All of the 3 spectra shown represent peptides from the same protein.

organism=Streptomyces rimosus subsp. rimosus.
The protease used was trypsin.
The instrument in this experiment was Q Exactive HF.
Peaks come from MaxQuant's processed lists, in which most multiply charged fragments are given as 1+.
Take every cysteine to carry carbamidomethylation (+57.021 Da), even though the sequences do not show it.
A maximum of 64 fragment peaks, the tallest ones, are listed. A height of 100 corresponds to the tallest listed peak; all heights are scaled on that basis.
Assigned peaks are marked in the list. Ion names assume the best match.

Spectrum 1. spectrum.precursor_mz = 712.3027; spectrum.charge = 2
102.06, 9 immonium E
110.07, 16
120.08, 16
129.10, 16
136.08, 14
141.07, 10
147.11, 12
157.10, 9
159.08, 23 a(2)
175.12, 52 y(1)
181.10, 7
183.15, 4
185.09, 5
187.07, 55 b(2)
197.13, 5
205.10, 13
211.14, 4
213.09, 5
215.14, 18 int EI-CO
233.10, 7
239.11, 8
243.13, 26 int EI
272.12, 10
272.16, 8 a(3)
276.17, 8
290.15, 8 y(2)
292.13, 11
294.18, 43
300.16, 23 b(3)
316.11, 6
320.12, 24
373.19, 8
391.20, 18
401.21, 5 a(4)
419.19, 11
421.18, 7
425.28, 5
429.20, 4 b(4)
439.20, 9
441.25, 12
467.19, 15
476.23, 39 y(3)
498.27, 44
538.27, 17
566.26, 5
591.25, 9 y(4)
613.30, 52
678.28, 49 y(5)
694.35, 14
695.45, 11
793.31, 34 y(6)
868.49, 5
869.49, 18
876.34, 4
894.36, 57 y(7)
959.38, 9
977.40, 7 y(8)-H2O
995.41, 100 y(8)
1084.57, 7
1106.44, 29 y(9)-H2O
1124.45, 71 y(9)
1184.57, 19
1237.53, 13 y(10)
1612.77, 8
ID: GEIETTDSDWDR
Estimated confidence: near certain

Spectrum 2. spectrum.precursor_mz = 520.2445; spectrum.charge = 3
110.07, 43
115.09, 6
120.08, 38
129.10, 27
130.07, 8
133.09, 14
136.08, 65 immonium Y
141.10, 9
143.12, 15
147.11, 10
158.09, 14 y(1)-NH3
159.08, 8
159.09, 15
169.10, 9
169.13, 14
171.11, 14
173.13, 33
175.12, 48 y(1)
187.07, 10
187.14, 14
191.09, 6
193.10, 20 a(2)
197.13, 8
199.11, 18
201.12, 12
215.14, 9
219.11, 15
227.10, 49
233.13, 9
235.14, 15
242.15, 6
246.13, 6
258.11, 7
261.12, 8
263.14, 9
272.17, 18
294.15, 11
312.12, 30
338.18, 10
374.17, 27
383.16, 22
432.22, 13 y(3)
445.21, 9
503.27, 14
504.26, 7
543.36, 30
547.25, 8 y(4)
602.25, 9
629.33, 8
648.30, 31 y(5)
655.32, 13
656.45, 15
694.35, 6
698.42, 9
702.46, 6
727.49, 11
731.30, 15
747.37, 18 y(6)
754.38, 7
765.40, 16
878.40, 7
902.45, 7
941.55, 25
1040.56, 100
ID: GYLSPYMVTDQER
Estimated confidence: near certain

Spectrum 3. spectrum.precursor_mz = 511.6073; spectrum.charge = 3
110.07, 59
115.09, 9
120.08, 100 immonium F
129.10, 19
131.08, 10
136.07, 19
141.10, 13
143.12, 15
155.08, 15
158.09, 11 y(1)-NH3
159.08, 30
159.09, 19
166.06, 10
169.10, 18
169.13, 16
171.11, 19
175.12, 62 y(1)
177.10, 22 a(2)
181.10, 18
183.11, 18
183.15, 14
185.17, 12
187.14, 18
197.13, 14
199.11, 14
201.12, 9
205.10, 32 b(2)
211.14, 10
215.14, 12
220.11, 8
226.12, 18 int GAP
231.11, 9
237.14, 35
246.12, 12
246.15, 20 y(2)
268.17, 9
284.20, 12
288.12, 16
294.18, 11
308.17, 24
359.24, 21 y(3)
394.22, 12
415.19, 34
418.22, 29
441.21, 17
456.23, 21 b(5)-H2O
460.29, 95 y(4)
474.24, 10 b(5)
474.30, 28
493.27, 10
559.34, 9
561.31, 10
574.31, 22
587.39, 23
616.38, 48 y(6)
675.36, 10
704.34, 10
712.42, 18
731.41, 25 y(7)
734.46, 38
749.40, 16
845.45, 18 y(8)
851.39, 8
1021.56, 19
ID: FGAPTITNDGVTIAR
Estimated confidence: near certain

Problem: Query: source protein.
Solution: Chaperonin GroEL (groL2, A0ABY3Z609).

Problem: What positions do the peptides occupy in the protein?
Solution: FGAPTITNDGVTIAR (43-57), GYLSPYMVTDQER (196-208), GEIETTDSDWDR (351-362).

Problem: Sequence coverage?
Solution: Out of 540 residues, 40; that is 7%.